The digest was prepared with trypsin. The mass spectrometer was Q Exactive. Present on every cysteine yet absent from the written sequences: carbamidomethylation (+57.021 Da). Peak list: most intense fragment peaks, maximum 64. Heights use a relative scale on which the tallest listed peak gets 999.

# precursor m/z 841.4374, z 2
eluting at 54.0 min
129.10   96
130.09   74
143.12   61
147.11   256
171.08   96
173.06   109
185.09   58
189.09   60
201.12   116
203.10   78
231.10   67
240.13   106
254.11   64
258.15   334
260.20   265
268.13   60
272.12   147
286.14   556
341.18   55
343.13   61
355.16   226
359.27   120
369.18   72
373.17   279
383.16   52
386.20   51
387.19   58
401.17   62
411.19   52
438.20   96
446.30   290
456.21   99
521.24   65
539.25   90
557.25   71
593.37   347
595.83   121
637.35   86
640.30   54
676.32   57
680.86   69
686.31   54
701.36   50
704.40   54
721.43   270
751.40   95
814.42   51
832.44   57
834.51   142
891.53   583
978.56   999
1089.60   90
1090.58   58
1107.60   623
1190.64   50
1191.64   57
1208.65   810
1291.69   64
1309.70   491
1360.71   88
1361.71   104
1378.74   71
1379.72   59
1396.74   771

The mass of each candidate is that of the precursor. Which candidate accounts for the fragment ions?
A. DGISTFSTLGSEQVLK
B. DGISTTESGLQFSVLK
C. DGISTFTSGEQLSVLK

Chosen: B (DGISTTESGLQFSVLK). Match counts for b and y ions: 9 for A, 16 for B and 10 for C.

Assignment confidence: 99%
Fragment annotation:
y(9)+	978.56
y(11)+	1208.65
y(13)+	1396.74
y(10)+	1107.60
y(8)+	891.53
b(3)+	286.14
y(12)+	1309.70
y(5)+	593.37
a(3)+	258.15
y(4)+	446.30
b(4)+	373.17
y(6)+	721.43
y(2)+	260.20
y(1)+	147.11
b(4)-H2O+	355.16
y(7)+	834.51
y(11)-H2O++	595.83
y(3)+	359.27
internal-IS	201.12
b(2)+	173.06
b(5)-H2O+	456.21
y(1)-H2O+	129.10
internal-ST-H2O	171.08
y(10)-H2O+	1089.60
internal-TT	203.10
y(1)-NH3+	130.09
b(6)-H2O+	557.25
internal-TE	231.10
y(12)-H2O+	1291.69
b(3)-H2O+	268.13
internal-ST	189.09
internal-ESGL	387.19
y(10)-NH3+	1090.58
internal-TT-H2O	185.09
p-H2O++	832.44
y(11)-NH3+	1191.64
b(7)-H2O+	686.31
y(6)-NH3+	704.40
internal-SGLQ	386.20
y(11)-H2O+	1190.64